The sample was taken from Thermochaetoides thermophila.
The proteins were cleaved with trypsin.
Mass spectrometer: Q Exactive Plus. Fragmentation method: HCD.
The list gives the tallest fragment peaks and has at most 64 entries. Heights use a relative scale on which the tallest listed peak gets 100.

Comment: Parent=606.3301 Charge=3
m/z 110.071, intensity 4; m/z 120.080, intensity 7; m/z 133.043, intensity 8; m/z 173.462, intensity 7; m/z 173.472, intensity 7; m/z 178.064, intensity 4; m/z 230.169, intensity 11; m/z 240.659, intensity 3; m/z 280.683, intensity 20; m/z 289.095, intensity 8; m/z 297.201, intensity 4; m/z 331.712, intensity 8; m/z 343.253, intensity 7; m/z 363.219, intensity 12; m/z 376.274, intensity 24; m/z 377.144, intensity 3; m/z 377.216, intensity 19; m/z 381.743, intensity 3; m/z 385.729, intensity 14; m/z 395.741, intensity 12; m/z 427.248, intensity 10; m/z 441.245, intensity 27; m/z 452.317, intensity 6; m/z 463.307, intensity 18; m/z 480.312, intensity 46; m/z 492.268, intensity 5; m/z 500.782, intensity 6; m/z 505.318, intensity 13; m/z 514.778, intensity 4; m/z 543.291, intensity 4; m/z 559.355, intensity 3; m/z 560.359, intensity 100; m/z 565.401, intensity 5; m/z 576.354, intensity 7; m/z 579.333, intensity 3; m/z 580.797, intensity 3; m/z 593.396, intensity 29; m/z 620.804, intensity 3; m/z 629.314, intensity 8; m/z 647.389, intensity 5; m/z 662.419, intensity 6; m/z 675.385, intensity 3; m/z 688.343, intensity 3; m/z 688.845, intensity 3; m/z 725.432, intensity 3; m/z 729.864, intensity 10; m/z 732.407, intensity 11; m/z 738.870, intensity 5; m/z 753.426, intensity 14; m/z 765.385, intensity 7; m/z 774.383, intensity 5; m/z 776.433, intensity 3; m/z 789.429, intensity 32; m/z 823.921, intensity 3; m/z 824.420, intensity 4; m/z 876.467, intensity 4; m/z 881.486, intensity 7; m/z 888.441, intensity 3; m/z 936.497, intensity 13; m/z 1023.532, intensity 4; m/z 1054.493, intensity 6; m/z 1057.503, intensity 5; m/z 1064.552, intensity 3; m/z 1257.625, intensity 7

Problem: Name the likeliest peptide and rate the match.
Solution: (tmt)-LHIC(cam)QFGGDPSK(tmt) (0.99)

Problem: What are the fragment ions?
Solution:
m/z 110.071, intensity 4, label imm. H; m/z 120.080, intensity 7, label imm. F; m/z 133.043, intensity 8, label imm. C(cam); m/z 173.462, intensity 7, label unknown; m/z 173.472, intensity 7, label unknown; m/z 178.064, intensity 4, label unknown; m/z 230.169, intensity 11, label tag ion; m/z 240.659, intensity 3, label b2^2; m/z 280.683, intensity 20, label y3^2; m/z 289.095, intensity 8, label int C(cam)Q; m/z 297.201, intensity 4, label b3^2; m/z 331.712, intensity 8, label unknown; m/z 343.253, intensity 7, label b1; m/z 363.219, intensity 12, label unknown; m/z 376.274, intensity 24, label y1; m/z 377.144, intensity 3, label int FGGD; m/z 377.216, intensity 19, label b4^2; m/z 381.743, intensity 3, label unknown; m/z 385.729, intensity 14, label unknown; m/z 395.741, intensity 12, label unknown; m/z 427.248, intensity 10, label unknown; m/z 441.245, intensity 27, label b5^2; m/z 452.317, intensity 6, label a2; m/z 463.307, intensity 18, label y2; m/z 480.312, intensity 46, label b2; m/z 492.268, intensity 5, label unknown; m/z 500.782, intensity 6, label unknown; m/z 505.318, intensity 13, label unknown; m/z 514.778, intensity 4, label b6^2; m/z 543.291, intensity 4, label b7^2; m/z 559.355, intensity 3, label unknown; m/z 560.359, intensity 100, label y3; m/z 565.401, intensity 5, label a3; m/z 576.354, intensity 7, label unknown; m/z 579.333, intensity 3, label unknown; m/z 580.797, intensity 3, label unknown; m/z 593.396, intensity 29, label b3; m/z 620.804, intensity 3, label b9-17^2; m/z 629.314, intensity 8, label b9^2; m/z 647.389, intensity 5, label unknown; m/z 662.419, intensity 6, label unknown; m/z 675.385, intensity 3, label y4; m/z 688.343, intensity 3, label unknown; m/z 688.845, intensity 3, label unknown; m/z 725.432, intensity 3, label a4; m/z 729.864, intensity 10, label unknown; m/z 732.407, intensity 11, label y5; m/z 738.870, intensity 5, label unknown; m/z 753.426, intensity 14, label b4; m/z 765.385, intensity 7, label unknown; m/z 774.383, intensity 5, label unknown; m/z 776.433, intensity 3, label unknown; m/z 789.429, intensity 32, label y6; m/z 823.921, intensity 3, label unknown; m/z 824.420, intensity 4, label unknown; m/z 876.467, intensity 4, label unknown; m/z 881.486, intensity 7, label b5; m/z 888.441, intensity 3, label unknown; m/z 936.497, intensity 13, label y7; m/z 1023.532, intensity 4, label unknown; m/z 1054.493, intensity 6, label unknown; m/z 1057.503, intensity 5, label unknown; m/z 1064.552, intensity 3, label y8; m/z 1257.625, intensity 7, label b9

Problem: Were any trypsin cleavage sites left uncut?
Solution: There are none.